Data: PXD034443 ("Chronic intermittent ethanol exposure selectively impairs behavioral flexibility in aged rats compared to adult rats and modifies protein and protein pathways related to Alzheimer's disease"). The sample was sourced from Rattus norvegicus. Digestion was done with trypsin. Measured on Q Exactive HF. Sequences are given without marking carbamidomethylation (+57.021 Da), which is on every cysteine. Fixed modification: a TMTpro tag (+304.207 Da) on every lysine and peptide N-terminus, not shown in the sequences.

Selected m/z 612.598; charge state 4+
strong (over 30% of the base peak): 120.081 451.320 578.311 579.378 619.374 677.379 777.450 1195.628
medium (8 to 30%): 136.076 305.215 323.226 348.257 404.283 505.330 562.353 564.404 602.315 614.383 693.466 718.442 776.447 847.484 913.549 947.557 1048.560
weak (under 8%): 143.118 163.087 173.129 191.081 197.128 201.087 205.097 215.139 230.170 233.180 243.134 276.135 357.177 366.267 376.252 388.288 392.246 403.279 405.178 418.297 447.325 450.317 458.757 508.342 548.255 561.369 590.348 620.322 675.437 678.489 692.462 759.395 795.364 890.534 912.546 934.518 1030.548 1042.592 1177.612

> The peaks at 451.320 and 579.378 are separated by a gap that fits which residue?
The match is glutamine (Q): gap 128.058, residue mass 128.059.

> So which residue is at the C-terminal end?
Lysine (K).

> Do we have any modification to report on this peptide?
No modification to report.

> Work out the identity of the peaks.
- 451.320: y1 +K
- 579.378: y2 +Q
- 692.462: y3 +L
- 912.546: y5 +GY
- 376.252: b1 +A
- 578.311: b3 +SD
- 677.379: b4 +V
- 776.447: b5 +V
- 561.369: y2-H2O
- 562.353: y2-NH3
- 675.437: y3-NH3
- 348.257: a1
- 201.087: int(AE)
- 205.097: int(GF)
- 215.139: int(EL-CO)
- 243.134: int(EL)
- 276.135: int(GFA)
- 405.178: int(GFAE)
- 120.081: immonium F
- 136.076: immonium Y
- 305.215: intact tag

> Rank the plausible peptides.
ASDVVLGFAELEGYLQK
Confidence: firm
Also possible: none found